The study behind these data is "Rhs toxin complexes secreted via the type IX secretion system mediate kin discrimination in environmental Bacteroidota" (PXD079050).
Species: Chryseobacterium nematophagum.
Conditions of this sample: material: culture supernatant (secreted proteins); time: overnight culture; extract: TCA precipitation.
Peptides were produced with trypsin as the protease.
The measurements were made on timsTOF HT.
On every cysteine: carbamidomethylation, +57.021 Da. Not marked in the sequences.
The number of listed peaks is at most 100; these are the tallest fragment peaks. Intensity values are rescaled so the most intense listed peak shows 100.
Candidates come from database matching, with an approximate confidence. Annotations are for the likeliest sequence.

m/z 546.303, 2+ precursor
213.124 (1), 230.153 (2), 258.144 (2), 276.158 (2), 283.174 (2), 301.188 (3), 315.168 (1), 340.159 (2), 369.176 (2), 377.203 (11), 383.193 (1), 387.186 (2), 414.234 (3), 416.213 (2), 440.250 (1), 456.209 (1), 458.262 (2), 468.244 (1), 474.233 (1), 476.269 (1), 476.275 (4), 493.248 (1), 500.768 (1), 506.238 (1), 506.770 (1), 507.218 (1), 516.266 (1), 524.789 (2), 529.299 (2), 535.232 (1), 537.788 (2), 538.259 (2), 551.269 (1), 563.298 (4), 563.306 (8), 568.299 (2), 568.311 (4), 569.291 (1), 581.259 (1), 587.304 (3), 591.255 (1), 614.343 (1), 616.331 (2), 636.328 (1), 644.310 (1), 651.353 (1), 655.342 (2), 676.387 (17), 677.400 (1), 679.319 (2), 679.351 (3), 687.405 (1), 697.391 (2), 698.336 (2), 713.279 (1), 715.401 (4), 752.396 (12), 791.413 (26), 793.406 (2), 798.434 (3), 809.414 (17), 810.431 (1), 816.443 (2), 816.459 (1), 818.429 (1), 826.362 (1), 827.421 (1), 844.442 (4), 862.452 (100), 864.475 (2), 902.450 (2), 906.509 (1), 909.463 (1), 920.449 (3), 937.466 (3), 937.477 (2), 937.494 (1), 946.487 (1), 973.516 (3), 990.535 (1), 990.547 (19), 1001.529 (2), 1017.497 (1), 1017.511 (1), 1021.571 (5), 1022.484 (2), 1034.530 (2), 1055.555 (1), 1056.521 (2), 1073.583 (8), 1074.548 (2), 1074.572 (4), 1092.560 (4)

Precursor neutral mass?
1090.591 Da, obtained as 2 × (m/z − 1.00728).

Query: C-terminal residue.
The residue is lysine (K).

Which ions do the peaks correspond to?
y8 (862.452); y7 (791.413); y9 (990.547); y6 (676.387); y3 (377.203); y5 (563.306); y8-H2O (844.442); b7 (715.401); b8-H2O (798.434); y9-NH3 (973.516); b3 (301.188); b5 (529.299); b6 (616.331); b4 (416.213); y2-H2O (258.144); b7-H2O (697.391); y2 (276.158); precursor-NH3 2+ (537.788); y4-H2O (458.262); b8 (816.443); b3-H2O (283.174); b2 (230.153); internal ADLS (387.186); y4 (476.269); internal KAD (315.168); a7 (687.405); b2-NH3 (213.124)

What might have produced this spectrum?
TKADLSVTEK [99%]

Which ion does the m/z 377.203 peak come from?
Peak m/z 377.203 -> y3: the last 3 residues (TEK), charge 1+.